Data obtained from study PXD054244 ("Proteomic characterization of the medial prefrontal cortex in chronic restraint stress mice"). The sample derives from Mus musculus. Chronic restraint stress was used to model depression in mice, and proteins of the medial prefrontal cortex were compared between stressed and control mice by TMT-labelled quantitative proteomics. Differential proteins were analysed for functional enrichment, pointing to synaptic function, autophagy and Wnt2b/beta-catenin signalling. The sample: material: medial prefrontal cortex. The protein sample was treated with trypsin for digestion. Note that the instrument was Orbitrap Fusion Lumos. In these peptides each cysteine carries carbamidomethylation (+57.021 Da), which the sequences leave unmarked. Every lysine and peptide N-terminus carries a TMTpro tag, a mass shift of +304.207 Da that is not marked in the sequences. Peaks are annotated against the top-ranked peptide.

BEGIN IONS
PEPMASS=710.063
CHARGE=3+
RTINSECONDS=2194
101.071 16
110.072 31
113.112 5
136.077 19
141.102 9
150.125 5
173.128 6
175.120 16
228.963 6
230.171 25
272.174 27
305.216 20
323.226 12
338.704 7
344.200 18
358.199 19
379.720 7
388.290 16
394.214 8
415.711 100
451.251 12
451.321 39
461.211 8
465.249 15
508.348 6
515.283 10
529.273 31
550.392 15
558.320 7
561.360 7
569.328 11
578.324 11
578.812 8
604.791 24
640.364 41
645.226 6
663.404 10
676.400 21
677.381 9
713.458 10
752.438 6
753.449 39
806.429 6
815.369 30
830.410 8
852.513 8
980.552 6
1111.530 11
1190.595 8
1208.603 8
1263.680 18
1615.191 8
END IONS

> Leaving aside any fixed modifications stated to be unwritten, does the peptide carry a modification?
No, nothing to report.

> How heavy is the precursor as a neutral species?
It is 2127.167 Da, since (m/z − 1.00728) × 3 gives that value.

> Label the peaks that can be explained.
imm Q	101.071
imm H	110.072
imm Y	136.077
tag ion	305.216
b(3)^2+	358.199
b(4)^2+	415.711
y(1)	451.321
b(5)^2+	465.249
b(6)^2+	529.273
y(2)	550.392
b(2)	578.324
b(7)^2+	578.812
y(3)	713.458
b(4)	830.410

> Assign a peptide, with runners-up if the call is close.
  SWHDVQVSTAYVK - near certain

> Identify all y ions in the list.
y1, y2 and y3.

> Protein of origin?
Tumor protein D54 (Tpd52l2, Q9CYZ2), residues 96 to 108.